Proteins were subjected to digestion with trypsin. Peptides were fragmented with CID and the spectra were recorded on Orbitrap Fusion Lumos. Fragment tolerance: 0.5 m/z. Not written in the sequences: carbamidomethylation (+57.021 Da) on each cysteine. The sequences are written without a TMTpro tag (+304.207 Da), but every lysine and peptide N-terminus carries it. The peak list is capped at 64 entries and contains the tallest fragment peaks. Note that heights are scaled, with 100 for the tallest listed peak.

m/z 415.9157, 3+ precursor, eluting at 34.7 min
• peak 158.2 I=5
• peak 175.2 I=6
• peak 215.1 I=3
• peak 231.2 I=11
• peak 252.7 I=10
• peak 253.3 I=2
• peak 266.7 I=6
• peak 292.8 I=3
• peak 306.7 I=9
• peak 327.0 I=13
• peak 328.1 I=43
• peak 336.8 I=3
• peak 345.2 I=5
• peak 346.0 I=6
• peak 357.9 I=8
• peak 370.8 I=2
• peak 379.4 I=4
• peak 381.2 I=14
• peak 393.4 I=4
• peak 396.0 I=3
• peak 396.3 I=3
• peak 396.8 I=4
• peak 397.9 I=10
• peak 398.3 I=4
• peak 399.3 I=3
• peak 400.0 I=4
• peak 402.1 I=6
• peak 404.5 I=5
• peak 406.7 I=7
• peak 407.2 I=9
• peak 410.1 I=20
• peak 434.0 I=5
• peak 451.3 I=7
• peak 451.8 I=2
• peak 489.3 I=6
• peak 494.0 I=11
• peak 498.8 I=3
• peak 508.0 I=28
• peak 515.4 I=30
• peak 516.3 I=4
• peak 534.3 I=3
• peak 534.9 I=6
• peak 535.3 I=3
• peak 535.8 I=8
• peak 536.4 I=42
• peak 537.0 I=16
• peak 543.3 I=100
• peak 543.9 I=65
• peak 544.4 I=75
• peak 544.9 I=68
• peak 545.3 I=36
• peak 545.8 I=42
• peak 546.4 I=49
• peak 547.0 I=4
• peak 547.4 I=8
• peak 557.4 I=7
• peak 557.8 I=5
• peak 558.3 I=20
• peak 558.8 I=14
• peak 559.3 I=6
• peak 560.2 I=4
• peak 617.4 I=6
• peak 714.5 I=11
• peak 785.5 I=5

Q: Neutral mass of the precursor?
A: 1244.725 Da, found by subtracting 1.00728 from the m/z and multiplying the difference by 3.

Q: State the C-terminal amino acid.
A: It is arginine (R).

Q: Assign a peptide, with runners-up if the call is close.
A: RAPAGGSLGR (0.99)

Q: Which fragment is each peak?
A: y1 = 175.2, y3 = 345.2, y5 = 489.3, y6 = 546.4, y7 = 617.4, y8 = 714.5, y8 2+ = 357.9, y9 = 785.5, y9 2+ = 393.4, b1 2+ = 231.2, b5 2+ = 379.4, b8 2+ = 508.0, b9 2+ = 536.4, b2-NH3 = 515.4, p-H2O 3+ = 410.1, b2-NH3 13C = 516.3

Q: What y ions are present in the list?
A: y1, y3, y5, y6, y7, y8 and y9.

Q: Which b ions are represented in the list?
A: b1, b5, b8 and b9.